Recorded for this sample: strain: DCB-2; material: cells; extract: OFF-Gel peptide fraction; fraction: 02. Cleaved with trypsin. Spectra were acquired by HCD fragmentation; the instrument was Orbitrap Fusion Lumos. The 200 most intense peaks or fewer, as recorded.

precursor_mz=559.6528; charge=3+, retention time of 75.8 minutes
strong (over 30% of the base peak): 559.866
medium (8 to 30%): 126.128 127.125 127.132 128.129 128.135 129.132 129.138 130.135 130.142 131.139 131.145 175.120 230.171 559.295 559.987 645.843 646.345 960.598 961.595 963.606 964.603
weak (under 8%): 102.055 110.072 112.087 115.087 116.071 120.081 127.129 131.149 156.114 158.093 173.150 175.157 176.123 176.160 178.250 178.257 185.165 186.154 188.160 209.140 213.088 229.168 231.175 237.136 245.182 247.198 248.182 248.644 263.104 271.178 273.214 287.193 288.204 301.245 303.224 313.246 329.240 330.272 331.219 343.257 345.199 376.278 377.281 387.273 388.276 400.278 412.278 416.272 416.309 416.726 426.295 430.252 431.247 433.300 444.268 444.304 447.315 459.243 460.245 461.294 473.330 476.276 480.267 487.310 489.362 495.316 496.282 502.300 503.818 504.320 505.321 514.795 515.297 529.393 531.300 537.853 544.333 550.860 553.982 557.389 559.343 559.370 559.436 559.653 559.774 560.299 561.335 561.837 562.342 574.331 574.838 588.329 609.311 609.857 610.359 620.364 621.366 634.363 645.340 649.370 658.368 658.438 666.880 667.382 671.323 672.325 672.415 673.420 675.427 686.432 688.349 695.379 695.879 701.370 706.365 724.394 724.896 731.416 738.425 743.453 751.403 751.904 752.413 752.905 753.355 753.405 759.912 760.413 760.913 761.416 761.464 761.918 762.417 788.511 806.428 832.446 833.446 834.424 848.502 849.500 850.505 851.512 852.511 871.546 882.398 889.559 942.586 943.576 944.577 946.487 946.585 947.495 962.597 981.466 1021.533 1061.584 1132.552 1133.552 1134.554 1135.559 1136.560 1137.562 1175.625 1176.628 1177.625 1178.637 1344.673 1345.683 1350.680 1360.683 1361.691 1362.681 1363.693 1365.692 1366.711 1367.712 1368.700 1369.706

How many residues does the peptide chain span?
The peptide is 10 residues long.

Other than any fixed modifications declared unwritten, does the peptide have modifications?
Yes (a TMT 6/10/11-plex tag on the N-terminus and a TMT 6/10/11-plex tag on K5).

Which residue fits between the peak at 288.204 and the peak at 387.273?
Here the gap is 99.069, a match for valine (V) with its residue mass of 99.068.

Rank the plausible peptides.
(+229.16)-DNPDK(+229.16)FDVIR
Confidence: 99%
Other contenders: -

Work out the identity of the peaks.
m/z 112.087: Imm-R-NH3
m/z 120.081: Imm-F
m/z 126.128: reporter ion
m/z 127.125: reporter ion
m/z 127.129: reporter ion
m/z 127.132: reporter ion
m/z 128.129: reporter ion
m/z 128.135: reporter ion
m/z 129.132: reporter ion
m/z 129.138: reporter ion
m/z 130.135: reporter ion
m/z 130.142: reporter ion
m/z 131.139: reporter ion
m/z 131.145: reporter ion
m/z 131.149: reporter ion
m/z 158.093: y1-NH3
m/z 175.120: y1
m/z 176.123: y1 13C
m/z 230.171: tag ion
m/z 231.175: tag ion 13C
m/z 271.178: y2-NH3
m/z 288.204: y2
m/z 345.199: b1
m/z 387.273: y3
m/z 388.276: y3 13C
m/z 431.247: a2
m/z 459.243: b2
m/z 460.245: b2 13C
m/z 502.300: y4
m/z 503.818: y6^2
m/z 514.795: b5^2
m/z 515.297: b5^2 13C
m/z 553.982: precursor-NH3^3
m/z 559.653: precursor^3
m/z 561.335: y7^2
m/z 561.837: y7^2 13C
m/z 588.329: b6^2
m/z 609.857: y8^2
m/z 645.843: b7^2
m/z 646.345: b7^2 13C
m/z 649.370: y5
m/z 658.368: y9-NH3^2
m/z 666.880: y9^2
m/z 671.323: b4
m/z 672.325: b4 13C
m/z 695.379: b8^2

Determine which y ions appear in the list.
y1, y2, y3, y4, y5, y6, y7, y8 and y9.

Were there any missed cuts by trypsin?
1, namely after K5.

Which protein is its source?
Urocanate reductase (Dhaf_0574, B8FUZ4), residues 221 to 230.